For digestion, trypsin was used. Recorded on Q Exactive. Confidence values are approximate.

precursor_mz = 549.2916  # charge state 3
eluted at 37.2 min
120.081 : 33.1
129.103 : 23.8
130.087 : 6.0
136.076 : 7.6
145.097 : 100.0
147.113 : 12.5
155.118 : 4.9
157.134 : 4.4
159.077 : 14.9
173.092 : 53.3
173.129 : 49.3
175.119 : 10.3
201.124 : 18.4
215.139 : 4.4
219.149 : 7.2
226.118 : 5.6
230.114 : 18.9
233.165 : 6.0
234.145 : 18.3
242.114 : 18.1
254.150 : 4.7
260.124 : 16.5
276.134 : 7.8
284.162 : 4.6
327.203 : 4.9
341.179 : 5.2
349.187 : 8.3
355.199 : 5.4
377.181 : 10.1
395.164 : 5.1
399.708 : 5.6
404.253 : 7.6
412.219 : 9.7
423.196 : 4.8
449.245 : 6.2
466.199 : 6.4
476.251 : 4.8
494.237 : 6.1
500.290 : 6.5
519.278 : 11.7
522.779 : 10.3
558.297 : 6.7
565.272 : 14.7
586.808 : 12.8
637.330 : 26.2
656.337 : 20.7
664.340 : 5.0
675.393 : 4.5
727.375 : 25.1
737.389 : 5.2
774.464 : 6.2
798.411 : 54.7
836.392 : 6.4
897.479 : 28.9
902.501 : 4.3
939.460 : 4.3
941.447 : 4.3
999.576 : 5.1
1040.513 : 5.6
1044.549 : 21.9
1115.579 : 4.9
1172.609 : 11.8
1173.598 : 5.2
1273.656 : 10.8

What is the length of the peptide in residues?
17 residues long.

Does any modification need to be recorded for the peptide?
Negative.

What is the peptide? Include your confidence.
TASITGAFVAAHDAVSK
Match probability: 0.99

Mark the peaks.
y1 at 147.113, y2 at 234.145, y4 at 404.253, y5 at 519.278, y6 at 656.337, y7 at 727.375, y8 at 798.411, y8^2 at 399.708, y9 at 897.479, y9^2 at 449.245, y10 at 1044.549, y10^2 at 522.779, y11 at 1115.579, y11^2 at 558.297, y12 at 1172.609, y12^2 at 586.808, y13 at 1273.656, y13^2 at 637.330, y15^2 at 737.389, b2 at 173.092, b3 at 260.124, y1-H2O at 129.103, y1-NH3 at 130.087, b3-H2O at 242.114, b4-H2O at 355.199, a2 at 145.097, int. AS at 159.077, int. SI-CO at 173.129, int. SI at 201.124, int. IT at 215.139, int. TGA at 230.114, int. GAF at 276.134, int. TGAF at 377.181, int. HDAV at 423.196, imm. F at 120.081

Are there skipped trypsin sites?
The peptide contains none.

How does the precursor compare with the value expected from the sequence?
The theoretical value, m/z 549.2897, yields a relative error of +3.5 ppm.